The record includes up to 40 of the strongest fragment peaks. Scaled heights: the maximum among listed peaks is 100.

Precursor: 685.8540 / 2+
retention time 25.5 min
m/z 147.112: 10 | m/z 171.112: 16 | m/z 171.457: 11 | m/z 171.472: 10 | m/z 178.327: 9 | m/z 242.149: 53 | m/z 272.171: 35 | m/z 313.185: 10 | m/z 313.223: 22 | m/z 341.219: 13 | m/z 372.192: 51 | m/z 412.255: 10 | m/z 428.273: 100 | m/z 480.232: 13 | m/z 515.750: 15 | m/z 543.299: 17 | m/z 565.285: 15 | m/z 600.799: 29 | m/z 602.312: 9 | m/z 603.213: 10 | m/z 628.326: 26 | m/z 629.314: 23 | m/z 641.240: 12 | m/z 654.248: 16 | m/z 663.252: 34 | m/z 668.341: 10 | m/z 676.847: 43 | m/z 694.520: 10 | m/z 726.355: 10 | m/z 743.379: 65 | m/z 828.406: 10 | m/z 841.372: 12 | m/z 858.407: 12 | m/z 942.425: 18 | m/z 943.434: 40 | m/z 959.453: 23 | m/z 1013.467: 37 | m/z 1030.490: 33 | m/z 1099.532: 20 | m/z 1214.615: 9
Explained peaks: b2 = 171.112 | b3 = 242.149 | y2 = 272.171 | a4 = 313.223 | b4 = 341.219 | y6 2+ = 372.192 | b5 = 412.255 | y3 = 428.273 | y8 2+ = 480.232 | y9 2+ = 515.750 | y4 = 543.299 | y10 2+ = 565.285 | y11 2+ = 600.799 | b7 = 628.326 | y12 2+ = 629.314 | precursor-H2O 2+ = 676.847 | y6-NH3 = 726.355 | y6 = 743.379 | b9 = 828.406 | y7-NH3 = 841.372 | y7 = 858.407 | y8-NH3 = 942.425 | b10 = 943.434 | y8 = 959.453 | y9-NH3 = 1013.467 | y9 = 1030.490 | b11 = 1099.532
Candidate: LGAVATDAEDRPR [very high]
Mods: none; Elemental formula: C56H95N19O21; Matched intensity: 83%; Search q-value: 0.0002; Residues whose order the peaks leave open: A8-E9, P12-R13

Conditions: The study's record names Yarrowia lipolytica and Rhodotorula toruloides. The sample: strain: IFO0880; material: cells; method: label-free data-dependent acquisition, Orbitrap Fusion Lumos. Proteolytic enzyme: trypsin. Fragmentation | HCD.